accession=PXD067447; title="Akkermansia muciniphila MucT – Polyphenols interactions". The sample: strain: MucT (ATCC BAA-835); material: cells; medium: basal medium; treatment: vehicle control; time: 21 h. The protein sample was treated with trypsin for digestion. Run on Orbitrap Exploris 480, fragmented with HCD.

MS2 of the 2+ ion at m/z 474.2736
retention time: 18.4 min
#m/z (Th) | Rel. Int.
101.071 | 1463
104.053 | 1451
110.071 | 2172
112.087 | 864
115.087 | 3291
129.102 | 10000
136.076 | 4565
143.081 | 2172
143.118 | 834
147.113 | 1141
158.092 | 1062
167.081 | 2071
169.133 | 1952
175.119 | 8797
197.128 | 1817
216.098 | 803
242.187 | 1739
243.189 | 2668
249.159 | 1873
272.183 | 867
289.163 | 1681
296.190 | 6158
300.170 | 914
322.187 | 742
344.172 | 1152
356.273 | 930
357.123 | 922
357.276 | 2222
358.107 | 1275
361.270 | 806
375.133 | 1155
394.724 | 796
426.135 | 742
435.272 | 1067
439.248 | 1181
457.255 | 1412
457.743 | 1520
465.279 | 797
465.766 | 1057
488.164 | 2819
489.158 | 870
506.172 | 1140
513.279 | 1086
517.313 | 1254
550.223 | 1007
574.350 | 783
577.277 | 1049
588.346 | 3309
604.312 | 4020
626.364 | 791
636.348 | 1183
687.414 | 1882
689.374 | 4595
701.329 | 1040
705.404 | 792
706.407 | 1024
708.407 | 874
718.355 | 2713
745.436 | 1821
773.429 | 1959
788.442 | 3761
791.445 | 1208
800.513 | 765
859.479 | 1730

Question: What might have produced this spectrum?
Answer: AAVDRIFR [99%]

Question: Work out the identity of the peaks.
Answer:
mz,ion
175.119,y1
296.190,y4^2
689.374,y5-NH3
788.442,y6-NH3
115.087,a2
143.081,b2
773.429,b7
745.436,a7
859.479,y7-NH3
513.279,b5
435.272,y3
158.092,y1-NH3
465.766,prec-NH3^2
112.087,Imm-R-NH3
394.724,y6-NH3^2
626.364,b6
574.350,y4-NH3
322.187,y2

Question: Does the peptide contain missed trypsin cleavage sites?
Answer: 1, C-terminal to R5.

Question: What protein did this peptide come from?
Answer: Single-stranded-DNA-specific exonuclease RecJ (Amuc_0051, B2ULA8), residues 68 to 75.